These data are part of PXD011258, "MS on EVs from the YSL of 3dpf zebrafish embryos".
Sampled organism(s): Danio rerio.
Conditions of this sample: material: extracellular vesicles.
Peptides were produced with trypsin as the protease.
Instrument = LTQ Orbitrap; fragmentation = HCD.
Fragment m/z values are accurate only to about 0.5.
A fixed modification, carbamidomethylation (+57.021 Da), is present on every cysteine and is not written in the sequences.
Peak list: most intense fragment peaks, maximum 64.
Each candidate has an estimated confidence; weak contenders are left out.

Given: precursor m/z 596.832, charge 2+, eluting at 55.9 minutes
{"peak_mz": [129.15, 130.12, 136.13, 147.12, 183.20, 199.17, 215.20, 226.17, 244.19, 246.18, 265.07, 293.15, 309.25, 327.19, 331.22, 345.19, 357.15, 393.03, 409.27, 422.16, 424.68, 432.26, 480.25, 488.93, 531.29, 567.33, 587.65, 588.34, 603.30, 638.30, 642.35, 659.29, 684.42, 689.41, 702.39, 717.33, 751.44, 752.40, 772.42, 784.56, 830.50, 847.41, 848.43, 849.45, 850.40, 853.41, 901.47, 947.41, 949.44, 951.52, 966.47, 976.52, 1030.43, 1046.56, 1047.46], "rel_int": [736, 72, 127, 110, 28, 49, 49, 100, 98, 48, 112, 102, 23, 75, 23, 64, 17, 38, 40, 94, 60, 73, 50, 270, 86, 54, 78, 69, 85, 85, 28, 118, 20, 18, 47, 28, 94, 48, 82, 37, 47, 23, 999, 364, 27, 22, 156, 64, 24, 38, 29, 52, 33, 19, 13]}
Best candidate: TDKPLASAYVK - near certain
PTMs: none
Calculated mass: 1191.6499 Da
Matched intensity: 65%
Backbone bonds with an ion: 9 of 10
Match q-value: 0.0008
Measured neutral mass: 1191.649 Da
Cleavage: one end was not made by the enzyme
Residues the ladder does not order: T1-D2
Fragment matches:
mz,ion
129.15,y1-H2O
136.13,imm. Y
147.12,y1
199.17,b2-H2O
246.18,y2
327.19,b3-H2O
345.19,b3
409.27,y3
424.68,y8^2
480.25,y4
488.93,y9^2
567.33,y5
638.30,y6
751.44,y7
752.40,y7 iso1
830.50,y8-H2O
848.43,y8
849.45,y8 iso1
947.41,b9
976.52,y9
1046.56,b10
1047.46,b10 iso1